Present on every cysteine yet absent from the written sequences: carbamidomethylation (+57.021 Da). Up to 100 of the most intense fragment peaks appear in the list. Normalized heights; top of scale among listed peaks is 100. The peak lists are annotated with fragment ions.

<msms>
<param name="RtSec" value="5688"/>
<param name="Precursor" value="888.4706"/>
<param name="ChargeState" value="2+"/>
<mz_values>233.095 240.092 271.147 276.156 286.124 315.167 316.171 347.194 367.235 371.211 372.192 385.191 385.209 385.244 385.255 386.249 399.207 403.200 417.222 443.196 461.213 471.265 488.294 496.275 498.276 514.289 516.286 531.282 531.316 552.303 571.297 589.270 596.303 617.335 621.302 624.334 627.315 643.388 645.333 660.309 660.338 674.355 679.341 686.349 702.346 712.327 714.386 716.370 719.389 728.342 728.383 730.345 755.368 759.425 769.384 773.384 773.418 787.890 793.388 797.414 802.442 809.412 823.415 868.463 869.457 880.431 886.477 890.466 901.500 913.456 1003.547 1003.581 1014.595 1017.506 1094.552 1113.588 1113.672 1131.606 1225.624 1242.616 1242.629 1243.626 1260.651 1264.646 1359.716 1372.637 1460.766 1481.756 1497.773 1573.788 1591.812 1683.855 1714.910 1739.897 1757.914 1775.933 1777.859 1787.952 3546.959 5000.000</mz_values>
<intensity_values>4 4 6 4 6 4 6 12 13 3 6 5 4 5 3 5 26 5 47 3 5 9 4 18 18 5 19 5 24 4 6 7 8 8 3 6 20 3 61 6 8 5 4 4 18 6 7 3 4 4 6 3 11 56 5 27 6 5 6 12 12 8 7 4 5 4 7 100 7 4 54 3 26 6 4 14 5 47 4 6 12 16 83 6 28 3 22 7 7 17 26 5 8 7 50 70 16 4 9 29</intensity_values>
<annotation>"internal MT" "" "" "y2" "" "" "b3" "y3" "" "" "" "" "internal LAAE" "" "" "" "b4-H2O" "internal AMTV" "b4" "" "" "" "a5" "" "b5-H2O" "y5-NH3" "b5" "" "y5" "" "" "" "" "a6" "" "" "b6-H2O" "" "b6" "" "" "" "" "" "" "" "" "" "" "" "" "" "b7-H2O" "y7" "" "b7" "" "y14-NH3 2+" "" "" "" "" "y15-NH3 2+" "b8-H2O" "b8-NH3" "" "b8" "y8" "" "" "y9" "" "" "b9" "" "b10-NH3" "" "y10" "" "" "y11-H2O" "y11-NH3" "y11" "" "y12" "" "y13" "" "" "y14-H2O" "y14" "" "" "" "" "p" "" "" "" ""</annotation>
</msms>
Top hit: LAMTVEQLMLDLAAEK
Confidence in the match: near certain, 99%
Could also be: none close
Chemical formula: C77H134N18O25S2 | Calculated mass: 1774.9209 Da

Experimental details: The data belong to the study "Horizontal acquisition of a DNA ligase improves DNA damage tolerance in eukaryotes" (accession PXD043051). This one is from Adineta vaga. Recorded for this sample: material: whole animal soluble protein extract. Protein cleavage by trypsin. The spectra were recorded on timsTOF Pro.